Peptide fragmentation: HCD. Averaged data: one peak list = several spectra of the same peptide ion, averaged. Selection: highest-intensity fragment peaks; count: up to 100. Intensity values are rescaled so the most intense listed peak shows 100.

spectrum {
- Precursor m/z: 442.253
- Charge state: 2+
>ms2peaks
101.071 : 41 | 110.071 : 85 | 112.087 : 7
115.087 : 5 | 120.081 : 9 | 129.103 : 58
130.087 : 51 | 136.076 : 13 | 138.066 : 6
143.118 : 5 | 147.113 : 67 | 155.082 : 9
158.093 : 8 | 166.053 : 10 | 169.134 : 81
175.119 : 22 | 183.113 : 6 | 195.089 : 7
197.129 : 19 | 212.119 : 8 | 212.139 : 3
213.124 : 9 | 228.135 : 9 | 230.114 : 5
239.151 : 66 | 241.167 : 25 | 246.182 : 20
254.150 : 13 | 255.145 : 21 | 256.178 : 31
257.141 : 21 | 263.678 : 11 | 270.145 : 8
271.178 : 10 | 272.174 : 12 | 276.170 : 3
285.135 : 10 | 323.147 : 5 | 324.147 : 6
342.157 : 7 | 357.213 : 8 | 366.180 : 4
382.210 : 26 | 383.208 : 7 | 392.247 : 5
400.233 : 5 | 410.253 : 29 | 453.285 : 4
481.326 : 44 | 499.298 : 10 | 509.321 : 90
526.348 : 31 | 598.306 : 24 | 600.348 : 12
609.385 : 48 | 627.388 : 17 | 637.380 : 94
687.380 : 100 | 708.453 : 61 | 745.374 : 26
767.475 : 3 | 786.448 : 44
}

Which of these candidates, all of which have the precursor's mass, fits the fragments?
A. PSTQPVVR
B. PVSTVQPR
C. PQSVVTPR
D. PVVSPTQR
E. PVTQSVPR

Candidate B, PVSTVQPR.

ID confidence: very strong, 99%
Assigned peaks: 101.07 imm(Q) | 112.09 imm(R-NH3) | 158.09 y1-NH3 | 169.13 a2 | 175.12 y1 | 197.13 b2 | 255.15 y2-NH3 | 272.17 y2 | 383.21 y3-NH3 | 400.23 y3 | 499.30 y4 | 600.35 y5 | 687.38 y6 | 786.45 y7